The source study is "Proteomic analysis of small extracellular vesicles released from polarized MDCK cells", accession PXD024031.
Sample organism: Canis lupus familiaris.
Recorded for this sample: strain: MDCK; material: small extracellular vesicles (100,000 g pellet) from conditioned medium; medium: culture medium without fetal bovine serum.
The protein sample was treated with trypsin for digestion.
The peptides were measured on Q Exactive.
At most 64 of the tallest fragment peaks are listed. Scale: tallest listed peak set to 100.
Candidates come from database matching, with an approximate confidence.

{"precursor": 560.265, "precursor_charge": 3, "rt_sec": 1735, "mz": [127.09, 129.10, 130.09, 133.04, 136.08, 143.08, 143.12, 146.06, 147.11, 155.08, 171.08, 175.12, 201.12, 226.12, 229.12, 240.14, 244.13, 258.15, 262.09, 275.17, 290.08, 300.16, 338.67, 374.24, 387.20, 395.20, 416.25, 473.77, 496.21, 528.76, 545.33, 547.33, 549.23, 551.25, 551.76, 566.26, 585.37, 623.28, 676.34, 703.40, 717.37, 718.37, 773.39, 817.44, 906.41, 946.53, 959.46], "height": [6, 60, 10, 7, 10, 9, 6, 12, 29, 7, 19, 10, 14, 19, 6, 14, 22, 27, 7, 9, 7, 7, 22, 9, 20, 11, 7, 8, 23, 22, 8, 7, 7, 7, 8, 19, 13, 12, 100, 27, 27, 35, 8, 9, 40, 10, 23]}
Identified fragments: 143.08: a2, 171.08: b2, 175.12: y1, 338.67: y6++, 387.20: y7++, 528.76: y10++, 549.23: b6-NH3, 551.25: int. P(ox)P(ox)GPP(ox)G, 566.26: b6, 623.28: b7, 676.34: y6, 773.39: y7
Candidates, best first:
1. GP(ox)P(ox)GPQGP(ox)P(ox)GPP(ox)GPSFR, 0.10
2. GP(ox)P(ox)GPQGPP(ox)GP(ox)P(ox)GPSFR, 0.10
3. GPP(ox)GP(ox)QGP(ox)P(ox)GPP(ox)GPSFR, 0.10
4. GPP(ox)GP(ox)QGPP(ox)GP(ox)P(ox)GPSFR, 0.05
The doubt is over which residue is modified.